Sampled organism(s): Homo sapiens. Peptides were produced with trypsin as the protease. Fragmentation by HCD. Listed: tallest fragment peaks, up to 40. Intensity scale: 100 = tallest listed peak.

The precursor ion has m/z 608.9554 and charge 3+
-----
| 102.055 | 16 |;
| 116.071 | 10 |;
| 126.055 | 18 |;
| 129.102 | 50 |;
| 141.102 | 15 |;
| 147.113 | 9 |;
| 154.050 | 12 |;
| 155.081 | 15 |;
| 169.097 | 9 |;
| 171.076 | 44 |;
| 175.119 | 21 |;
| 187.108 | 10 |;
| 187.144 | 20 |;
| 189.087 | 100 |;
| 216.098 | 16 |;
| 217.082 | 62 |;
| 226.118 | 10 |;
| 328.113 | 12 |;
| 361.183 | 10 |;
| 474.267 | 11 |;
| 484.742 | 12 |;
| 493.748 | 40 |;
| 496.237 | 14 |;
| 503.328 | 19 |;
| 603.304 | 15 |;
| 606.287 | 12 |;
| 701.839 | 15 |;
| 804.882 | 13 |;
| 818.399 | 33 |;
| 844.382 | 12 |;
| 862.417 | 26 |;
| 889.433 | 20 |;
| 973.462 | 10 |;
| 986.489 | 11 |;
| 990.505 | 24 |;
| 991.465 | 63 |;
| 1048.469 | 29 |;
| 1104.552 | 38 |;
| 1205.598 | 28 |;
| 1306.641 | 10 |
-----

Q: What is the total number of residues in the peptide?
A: 16 amino acid residues.

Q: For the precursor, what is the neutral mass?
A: 1823.844 Da, from (m/z − 1.00728) × 3.

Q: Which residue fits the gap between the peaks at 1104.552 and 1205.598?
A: With a residue mass of 101.048, threonine (T) matches the gap of 101.046.

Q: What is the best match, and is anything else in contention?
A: SESTNTTIEDEDTKVR - very strong, 99%

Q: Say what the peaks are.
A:
175.119  y(1)+ +R
503.328  y(4)+ +TKV
862.417  y(7)+ +DED
991.465  y(8)+ +E
496.237  y(8)++
1104.552  y(9)+ +I
1205.598  y(10)+ +T
603.304  y(10)++
1306.641  y(11)+ +T
804.882  y(14)++ +STN
217.082  b(2)+ +SE
973.462  y(8)-H2O+
701.839  y(12)-H2O++
189.087  a(2)+
216.098  internal-TN
102.055  imm E

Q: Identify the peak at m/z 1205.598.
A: m/z 1205.598 is due to y(10)+, that is, the last 10 residues (TIEDEDTKVR), charge 1+.

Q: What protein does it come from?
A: Calcium/calmodulin-dependent protein kinase type II subunit alpha (CAMK2A, Q9UQM7), residues 331 to 346.